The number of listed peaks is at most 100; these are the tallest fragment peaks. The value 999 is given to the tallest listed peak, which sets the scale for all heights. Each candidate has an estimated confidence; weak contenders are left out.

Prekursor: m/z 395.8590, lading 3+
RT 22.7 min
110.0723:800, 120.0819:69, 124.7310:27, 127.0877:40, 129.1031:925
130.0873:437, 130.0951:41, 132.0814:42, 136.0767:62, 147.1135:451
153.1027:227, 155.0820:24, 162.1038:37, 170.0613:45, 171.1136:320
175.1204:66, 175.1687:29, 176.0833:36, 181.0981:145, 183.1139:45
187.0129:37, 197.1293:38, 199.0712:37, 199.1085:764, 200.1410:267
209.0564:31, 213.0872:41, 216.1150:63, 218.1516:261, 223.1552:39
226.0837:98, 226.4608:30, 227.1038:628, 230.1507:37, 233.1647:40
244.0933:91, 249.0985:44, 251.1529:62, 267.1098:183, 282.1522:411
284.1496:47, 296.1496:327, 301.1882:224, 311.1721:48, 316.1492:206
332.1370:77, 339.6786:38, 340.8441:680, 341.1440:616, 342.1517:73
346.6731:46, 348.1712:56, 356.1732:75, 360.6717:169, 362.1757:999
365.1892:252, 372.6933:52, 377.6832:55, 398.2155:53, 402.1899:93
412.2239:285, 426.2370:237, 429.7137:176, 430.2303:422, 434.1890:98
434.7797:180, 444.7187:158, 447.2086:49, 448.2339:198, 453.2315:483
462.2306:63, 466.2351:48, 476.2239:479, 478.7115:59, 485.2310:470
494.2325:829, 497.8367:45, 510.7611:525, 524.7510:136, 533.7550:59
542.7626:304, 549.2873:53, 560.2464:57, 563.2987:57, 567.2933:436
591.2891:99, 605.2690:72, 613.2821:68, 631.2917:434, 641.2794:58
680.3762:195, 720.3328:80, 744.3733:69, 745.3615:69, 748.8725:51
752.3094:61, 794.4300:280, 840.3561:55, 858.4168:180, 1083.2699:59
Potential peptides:
1) TPENLHEM(ox)AK - almost certain, 99%
PTMs: oxidation on M8 | Elemental formula: C49H80N14O18S | Calculated mass: 1184.5496 Da | Bonds covered: 9 of 9 | From protein: Endoribonuclease LACTB2 (LACTB2, Q53H82) | Protein positions: 249-258 | Taxon: Homo sapiens | Observed mass: 1184.555 Da | Order not fixed by the main ion series: none
What each peak is:
110.0723,imm. H
129.1031,y1-H2O
130.0873,y1-NH3
147.1135,y1
171.1136,a2
181.0981,b2-H2O
199.1085,b2
200.1410,y2-H2O
218.1516,y2
284.1496,y5-CH4SO 2+
301.1882,y3-CH4SO
316.1492,y5 2+
346.6731,b6 2+
362.1757,y9 3+
365.1892,y3
372.6933,y6 2+
402.1899,b7-H2O 2+
429.7137,y7 2+
430.2303,y4-CH4SO
476.2239,y4-H2O
485.2310,y8-H2O 2+
494.2325,y4
510.7611,y9-CH4SO 2+
533.7550,y9-H2O 2+
542.7626,y9 2+
567.2933,y5-CH4SO
591.2891,internal PENLH
613.2821,y5-H2O
631.2917,y5
680.3762,y6-CH4SO
720.3328,internal PENLHE
744.3733,y6
858.4168,y7

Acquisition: The sample derives from Homo sapiens. The peptide ions were fragmented by HCD.